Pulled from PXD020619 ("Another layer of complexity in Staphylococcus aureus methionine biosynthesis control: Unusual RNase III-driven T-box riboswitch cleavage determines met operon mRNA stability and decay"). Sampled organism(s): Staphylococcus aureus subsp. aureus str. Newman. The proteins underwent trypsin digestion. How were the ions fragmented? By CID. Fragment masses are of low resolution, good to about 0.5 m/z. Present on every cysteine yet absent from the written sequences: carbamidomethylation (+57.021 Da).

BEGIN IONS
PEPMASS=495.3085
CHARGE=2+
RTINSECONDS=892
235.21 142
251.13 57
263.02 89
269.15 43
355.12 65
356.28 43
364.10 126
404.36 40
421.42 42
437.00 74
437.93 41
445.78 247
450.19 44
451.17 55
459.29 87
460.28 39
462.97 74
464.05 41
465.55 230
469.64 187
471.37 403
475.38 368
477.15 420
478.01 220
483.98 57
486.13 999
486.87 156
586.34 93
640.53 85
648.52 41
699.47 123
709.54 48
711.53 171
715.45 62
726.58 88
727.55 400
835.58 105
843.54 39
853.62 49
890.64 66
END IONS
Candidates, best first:
1) VYSHVLK[Label:13C(6)15N(2)]K[Label:13C(6)15N(2)], 99%
Share of listed intensity explained: 42%
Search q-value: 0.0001
Taxon: Staphylococcus aureus
Neutral mass: 988.602 Da
Peak annotations: 404.36 = y3 | 640.53 = y5 | 727.55 = y6 | 890.64 = y7 | 445.78 = y7 2+ | 586.34 = b5 | 699.47 = b6 | 835.58 = b7 | 709.54 = y6-H2O | 235.21 = a2 | 459.29 = a4 | 486.13 = precursor-H2O 2+